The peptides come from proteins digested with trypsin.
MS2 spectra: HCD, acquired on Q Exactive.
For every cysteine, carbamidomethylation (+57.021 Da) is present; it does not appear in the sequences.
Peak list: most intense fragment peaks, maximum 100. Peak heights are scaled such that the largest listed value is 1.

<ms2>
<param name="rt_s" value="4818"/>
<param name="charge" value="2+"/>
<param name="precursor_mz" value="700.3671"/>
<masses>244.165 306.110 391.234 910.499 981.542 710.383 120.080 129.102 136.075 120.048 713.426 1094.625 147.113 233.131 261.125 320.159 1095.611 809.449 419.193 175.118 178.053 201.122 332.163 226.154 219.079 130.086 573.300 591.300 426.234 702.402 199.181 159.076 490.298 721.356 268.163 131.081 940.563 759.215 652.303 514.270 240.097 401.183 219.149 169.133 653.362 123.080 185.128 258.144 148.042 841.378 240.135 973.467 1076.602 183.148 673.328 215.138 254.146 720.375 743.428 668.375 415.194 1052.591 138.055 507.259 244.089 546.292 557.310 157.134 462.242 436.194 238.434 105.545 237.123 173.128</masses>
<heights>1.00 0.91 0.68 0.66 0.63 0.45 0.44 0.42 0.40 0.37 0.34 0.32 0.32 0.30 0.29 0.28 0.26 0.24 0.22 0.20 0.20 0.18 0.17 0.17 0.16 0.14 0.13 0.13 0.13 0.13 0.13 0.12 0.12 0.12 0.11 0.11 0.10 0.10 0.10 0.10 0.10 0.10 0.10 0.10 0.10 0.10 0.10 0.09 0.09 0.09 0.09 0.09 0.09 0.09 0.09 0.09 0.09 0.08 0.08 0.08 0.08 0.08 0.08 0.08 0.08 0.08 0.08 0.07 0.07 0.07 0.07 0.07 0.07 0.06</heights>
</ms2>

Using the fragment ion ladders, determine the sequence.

A neutral mass of 1398.720 Da follows from the precursor at m/z 700.3671 with charge 2+.

y series (read from the C-terminus; start 19.018, water plus a proton):
y1 147.113: +128.095 = K
y2 244.165: +97.052 = P
y3 391.234: +147.069 = F
y4 490.298: +99.064 = V
y5 653.362: +163.064 = Y
y6 710.383: +57.021 = G
y7 809.449: +99.066 = V
y8 910.499: +101.050 = T
y9 981.542: +71.043 = A
y10 1094.625: +113.083 = L/I
MH+ minus the last y ion: 305.10 = a gap, left open

b series, N-terminal end first, starting from the mass of a proton (1.007):
b2 159.076: +158.069 = a gap that may be A + S, or G + T (this step gives no order)
b3 306.110: +147.034 = M(+15.99)
b4 419.193: +113.083 = L/I

That gives [158.069]M[+15.9949]LATVGYVFPK; these steps do not settle the rest. Read L as L or I.

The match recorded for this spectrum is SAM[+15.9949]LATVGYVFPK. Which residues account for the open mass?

SA accounts for the 158.069 gap (calc. 158.069).
The whole peptide comes to 1398.722 Da, against 1398.720 measured.

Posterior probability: 99%
Peak identities:
* 120.080 = F immonium
* 129.102 = y1-H2O
* 130.086 = y1-NH3
* 131.081 = a2
* 136.075 = Y immonium
* 147.113 = y1
* 157.134 = int(LA-CO)
* 159.076 = b2
* 173.128 = int(TV-CO)
* 185.128 = int(LA)
* 201.122 = int(TV)
* 219.079 = int(AM[+15.9949])
* 226.154 = y2-H2O
* 233.131 = int(M[+15.9949]L-CO)
* 240.135 = int(TVG-H2O)
* 244.165 = y2
* 258.144 = int(TVG)
* 261.125 = int(M[+15.9949]L)
* 306.110 = b3
* 320.159 = int(VGY)
* 332.163 = int(AM[+15.9949]L)
* 391.234 = y3
* 401.183 = b4-H2O
* 419.193 = b4
* 426.234 = b5-CH4SO
* 490.298 = y4
* 507.259 = int(YVFP)
* 653.362 = y5
* 710.383 = y6
* 809.449 = y7
* 910.499 = y8
* 981.542 = y9
* 1076.602 = y10-H2O
* 1094.625 = y10